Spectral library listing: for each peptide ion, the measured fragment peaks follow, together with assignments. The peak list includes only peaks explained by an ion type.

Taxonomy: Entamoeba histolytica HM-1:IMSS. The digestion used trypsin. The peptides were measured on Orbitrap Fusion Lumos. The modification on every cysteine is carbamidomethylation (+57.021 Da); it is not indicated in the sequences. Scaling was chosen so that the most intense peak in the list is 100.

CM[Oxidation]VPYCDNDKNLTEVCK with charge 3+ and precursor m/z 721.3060
232.111	41	int. VC-28
233.129	17	int. PY-28
244.075	22	b2-64
260.106	14	int. VC
261.124	11	int. PY
289.133	8	y2-18
290.063	4	b2-18
290.117	4	y2-17
307.143	59	y2
308.073	100	b2
343.143	19	b3-64
379.146	12	a3
389.132	4	b3-18
406.212	18	y3
407.142	28	b3
421.154	7	int. PYC
505.135	4	int. CDND
535.254	10	y4
536.182	10	int. PYCD
585.927	7	y14^3
636.302	14	y5
748.329	16	y12^2
765.250	10	int. PYCDND
829.860	14	y13^2
863.428	16	y7
869.383	6	y14-18^2
869.876	11	y14-17^2
878.386	97	y14^2
919.413	5	y15-17^2
927.921	22	y15^2
991.522	9	y8
1220.596	7	y10
1335.618	9	y11
1495.654	10	y12
1658.714	4	y13
Chance of being right: 99%

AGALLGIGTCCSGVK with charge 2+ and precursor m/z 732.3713
200.103	49	b3
242.150	16	int. GAL
285.192	36	y3-18
313.187	33	b4
355.234	6	int. GALL
390.234	7	y4
398.275	12	a5
426.272	6	b5
455.298	12	a6
483.293	12	b6
550.264	9	y5
710.294	11	y6
811.342	12	y7
868.364	73	y8
981.447	21	y9
1020.455	7	y10-18
1038.469	100	y10
1151.554	38	y11
Chance of being right: 98%

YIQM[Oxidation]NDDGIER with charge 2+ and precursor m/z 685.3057
175.119	18	y1
249.160	100	a2
277.155	13	b2
405.214	10	b3
474.266	21	y4
538.227	58	y9-18^2
547.233	13	y9^2
589.294	25	y5
704.319	13	y6
818.362	39	y7
901.402	29	y8-64
965.397	31	y8
1029.459	36	y9-64
1076.431	21	y9-17
1093.457	27	y9
Chance of being right: 99%

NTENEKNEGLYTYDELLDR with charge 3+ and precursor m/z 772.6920
175.119	73	y1
188.103	27	a2
198.087	9	b2-18
216.098	36	b2
290.146	14	y2
327.130	9	b3-18
403.230	18	y3
516.314	23	y4
588.227	11	b5
645.356	46	y5
760.383	81	y6
923.446	95	y7
999.399	9	b9-17
1016.425	26	b9
1024.493	100	y8
1112.488	12	b10-17
1129.510	22	b10
1357.661	11	y11
Chance of being right: 99%

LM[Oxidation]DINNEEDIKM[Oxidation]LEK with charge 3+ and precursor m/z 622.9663
197.129	75	b2-64
258.145	40	y2-18
261.127	78	b2
276.156	33	y2
312.156	34	b3-64
376.154	100	b3
536.278	43	y4
600.375	40	y5-64
601.634	30	precursor-64^3
657.830	39	y11-64^2
664.368	58	y5
681.317	35	y11-17^2
689.830	67	y11^2
746.370	34	y12^2
771.885	31	y13-64^2
803.883	75	y13^2
828.480	32	y7-64
892.480	44	y7
957.522	34	y8-64
1021.522	42	y8
1150.564	29	y9
1264.610	33	y10
Chance of being right: 99%

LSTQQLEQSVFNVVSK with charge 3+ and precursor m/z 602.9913
159.113	13	int. SV-28
173.128	9	a2
187.108	6	int. SV
201.124	15	b2
212.104	5	int. TQ-18
214.119	6	int. NV
215.139	6	int. LE-28
216.134	5	y2-18
230.114	15	int. TQ
234.145	30	y2
242.150	5	int. QL
243.134	8	int. LE
257.125	9	int. QQ
262.119	29	int. FN
284.161	6	b3-18
313.186	6	int. NVV
333.214	29	y3
353.182	10	int. QLE-18
358.172	10	int. TQQ
361.187	34	int. VFN
371.192	5	int. QLE
412.219	7	b4-18
430.230	7	b4
432.284	12	y4
445.205	6	int. STQQ
448.218	6	int. SVFN
460.256	10	int. VFNV
495.274	9	y9-18^2
499.249	7	int. QQLE
540.279	7	b5-18
541.264	7	b5-17
546.325	31	y5
558.289	28	b5
654.349	6	b6-17
671.372	20	b6
693.392	100	y6
792.461	20	y7
800.413	9	b7
879.492	37	y8
989.535	5	y9-18
990.526	11	y9-17
997.495	10	b9-18
1007.553	14	y9
1136.586	7	y10
Chance of being right: 99%